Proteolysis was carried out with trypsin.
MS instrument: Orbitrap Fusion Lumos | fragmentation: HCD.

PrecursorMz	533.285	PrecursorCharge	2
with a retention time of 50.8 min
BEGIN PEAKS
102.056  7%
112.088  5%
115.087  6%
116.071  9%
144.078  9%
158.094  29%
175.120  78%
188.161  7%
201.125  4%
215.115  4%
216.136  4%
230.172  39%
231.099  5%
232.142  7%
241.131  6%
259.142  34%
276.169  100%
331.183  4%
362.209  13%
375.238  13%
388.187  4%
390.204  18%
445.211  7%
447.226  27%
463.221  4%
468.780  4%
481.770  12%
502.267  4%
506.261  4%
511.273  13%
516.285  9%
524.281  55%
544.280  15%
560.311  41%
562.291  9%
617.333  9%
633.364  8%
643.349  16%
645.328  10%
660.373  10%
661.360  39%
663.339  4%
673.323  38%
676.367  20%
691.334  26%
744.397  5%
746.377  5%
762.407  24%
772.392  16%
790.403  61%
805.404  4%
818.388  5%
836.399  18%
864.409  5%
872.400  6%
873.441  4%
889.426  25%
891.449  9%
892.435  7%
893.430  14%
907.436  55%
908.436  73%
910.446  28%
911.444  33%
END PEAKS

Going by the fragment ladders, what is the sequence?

The precursor appears at m/z 533.285 with charge 2+; its neutral mass is 1064.555 Da.

y series, reading in from the C-terminus, initial value water plus a proton (19.018):
y1 175.120: +156.102 = R
y2 276.169: +101.049 = T
y4 506.261: +230.092 = maybe E + T, or M + V; order not shown
y6 676.367: +170.106 = maybe A + V, or G + L/I; order not shown
Final y -> MH+: 389.20 = C(+57.02) with the terminal +229.16

The b ions, taken from the N-terminus, build up from a proton (1.007):
b1 390.204: +389.197 = C(+57.02) with the terminal +229.16
b2 447.226: +57.022 = G
b3 560.311: +113.085 = L/I
b4 661.360: +101.049 = T
b5 790.403: +129.043 = E
b6 891.449: +101.046 = T
Difference between MH+ less water and the last b ion: 156.10 = R

The matched peptide is [+229.1629]-C[+57.0215]GLTETR, calculated mass 1064.549 Da. Note that the steps do not separate L from I.

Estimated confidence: confident, 99%
Fragment ions:
mz,ion
102.056,E immonium
112.088,R-NH3 immonium
158.094,y(1)-NH3
175.120,y(1)
230.172,tag ion
231.099,int. TE
259.142,y(2)-NH3
276.169,y(2)
362.209,a(1)
388.187,y(3)-NH3
390.204,b(1)
447.226,b(2)
506.261,y(4)
524.281,precursor-H2O++
560.311,b(3)
633.364,a(4)
643.349,b(4)-H2O
661.360,b(4)
676.367,y(6)
762.407,a(5)
772.392,b(5)-H2O
790.403,b(5)
873.441,b(6)-H2O
891.449,b(6)